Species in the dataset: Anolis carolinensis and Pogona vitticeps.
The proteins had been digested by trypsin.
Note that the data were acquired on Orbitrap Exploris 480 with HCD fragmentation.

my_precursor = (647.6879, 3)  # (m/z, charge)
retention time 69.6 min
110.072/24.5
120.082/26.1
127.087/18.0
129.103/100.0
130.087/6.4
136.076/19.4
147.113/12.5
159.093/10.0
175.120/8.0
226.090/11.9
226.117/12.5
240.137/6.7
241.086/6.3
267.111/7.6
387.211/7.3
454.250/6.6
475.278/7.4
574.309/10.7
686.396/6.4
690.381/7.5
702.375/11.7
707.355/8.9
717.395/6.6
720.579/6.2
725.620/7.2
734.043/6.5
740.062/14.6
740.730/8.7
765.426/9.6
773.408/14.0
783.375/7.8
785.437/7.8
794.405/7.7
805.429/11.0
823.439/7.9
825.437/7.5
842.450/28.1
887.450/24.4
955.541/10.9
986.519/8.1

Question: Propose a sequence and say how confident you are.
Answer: RQFAAQANVIGPWIQNK - 99%

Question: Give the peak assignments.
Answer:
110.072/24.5 unknown
120.082/26.1 imm(F)
127.087/18.0 unknown
129.103/100.0 y1-H2O
130.087/6.4 y1-NH3
136.076/19.4 unknown
147.113/12.5 y1
159.093/10.0 imm(W)
175.120/8.0 unknown
226.090/11.9 unknown
226.117/12.5 unknown
240.137/6.7 unknown
241.086/6.3 unknown
267.111/7.6 unknown
387.211/7.3 b7^2
454.250/6.6 unknown
475.278/7.4 unknown
574.309/10.7 b5
686.396/6.4 unknown
690.381/7.5 unknown
702.375/11.7 b6
707.355/8.9 unknown
717.395/6.6 unknown
720.579/6.2 unknown
725.620/7.2 unknown
734.043/6.5 unknown
740.062/14.6 unknown
740.730/8.7 unknown
765.426/9.6 unknown
773.408/14.0 b7
783.375/7.8 unknown
785.437/7.8 y6
794.405/7.7 unknown
805.429/11.0 unknown
823.439/7.9 unknown
825.437/7.5 y7-NH3
842.450/28.1 y7
887.450/24.4 b8
955.541/10.9 y8
986.519/8.1 b9

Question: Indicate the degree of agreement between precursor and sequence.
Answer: Calculated m/z 647.6866 implies an error of +2.0 ppm.

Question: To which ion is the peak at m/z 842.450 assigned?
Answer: That's y7 at m/z 842.450, in other words the last 7 residues (GPWIQNK), charge 1+.

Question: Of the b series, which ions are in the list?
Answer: b5, b6, b7, b8 and b9.